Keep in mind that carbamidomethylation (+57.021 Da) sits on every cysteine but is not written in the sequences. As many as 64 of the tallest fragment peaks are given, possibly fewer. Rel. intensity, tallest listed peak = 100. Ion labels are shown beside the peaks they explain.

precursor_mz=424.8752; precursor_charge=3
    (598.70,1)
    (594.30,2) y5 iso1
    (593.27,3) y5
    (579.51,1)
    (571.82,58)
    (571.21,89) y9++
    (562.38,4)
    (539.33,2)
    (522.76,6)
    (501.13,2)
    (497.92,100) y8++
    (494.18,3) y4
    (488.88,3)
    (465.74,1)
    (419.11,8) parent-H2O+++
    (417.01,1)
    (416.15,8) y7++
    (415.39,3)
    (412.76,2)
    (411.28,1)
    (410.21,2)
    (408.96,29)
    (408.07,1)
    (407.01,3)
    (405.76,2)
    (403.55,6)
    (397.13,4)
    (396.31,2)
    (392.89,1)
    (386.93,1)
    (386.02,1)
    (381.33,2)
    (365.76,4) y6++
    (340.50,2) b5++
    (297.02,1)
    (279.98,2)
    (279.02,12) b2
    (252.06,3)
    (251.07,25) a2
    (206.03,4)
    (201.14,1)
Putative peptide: MFYTHVLM(ox)SK
Estimated probability: 99%
Other contenders: none close
Calculated mass: 1271.6043 Da; Precursor mass error: -0.4 ppm; Bond coverage: 6 of 9; Residues whose order the peaks leave open: L7-K10

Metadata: Which instrument and fragmentation? Orbitrap Fusion ETD and CID. Fragments were measured at unit resolution, so match them within 0.5 m/z. Source: synthetic peptides.